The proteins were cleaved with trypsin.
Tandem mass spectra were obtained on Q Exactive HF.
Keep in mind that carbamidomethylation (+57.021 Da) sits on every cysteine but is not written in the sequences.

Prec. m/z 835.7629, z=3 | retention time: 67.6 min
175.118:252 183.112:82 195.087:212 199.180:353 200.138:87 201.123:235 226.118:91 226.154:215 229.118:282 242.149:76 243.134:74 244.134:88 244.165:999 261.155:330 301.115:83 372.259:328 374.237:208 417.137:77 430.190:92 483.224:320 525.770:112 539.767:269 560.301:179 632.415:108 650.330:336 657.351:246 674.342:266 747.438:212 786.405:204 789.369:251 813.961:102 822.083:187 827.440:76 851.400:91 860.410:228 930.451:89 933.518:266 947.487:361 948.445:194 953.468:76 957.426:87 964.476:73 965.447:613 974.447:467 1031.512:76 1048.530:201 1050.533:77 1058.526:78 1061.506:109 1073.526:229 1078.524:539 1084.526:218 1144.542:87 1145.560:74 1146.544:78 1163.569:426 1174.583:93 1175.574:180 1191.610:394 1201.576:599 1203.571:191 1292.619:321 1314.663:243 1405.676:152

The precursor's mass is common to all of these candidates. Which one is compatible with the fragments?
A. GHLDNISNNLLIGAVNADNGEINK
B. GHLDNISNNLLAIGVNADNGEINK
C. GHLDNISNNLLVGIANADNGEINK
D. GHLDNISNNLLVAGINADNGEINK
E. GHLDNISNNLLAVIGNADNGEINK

(A)

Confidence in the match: 99%
Ions assigned:
ion	m/z
internal IS-H2O	183.112
b2	195.087
internal IS	201.123
internal LD	229.118
internal IGA	242.149
internal EI	243.134
y2	261.155
internal NAD	301.115
y3	374.237
internal DNIS	430.190
b9 2+	483.224
b10 2+	539.767
y5	560.301
b6	650.330
y6	674.342
y7	789.369
b8	851.400
y8	860.410
y9-NH3	957.426
b19-H2O 2+	964.476
b9	965.447
y9	974.447
a10	1050.533
b10-NH3	1061.506
y10	1073.526
b10	1078.524
y11	1144.542
b11-NH3	1174.583
b11	1191.610
y12	1201.576
y13	1314.663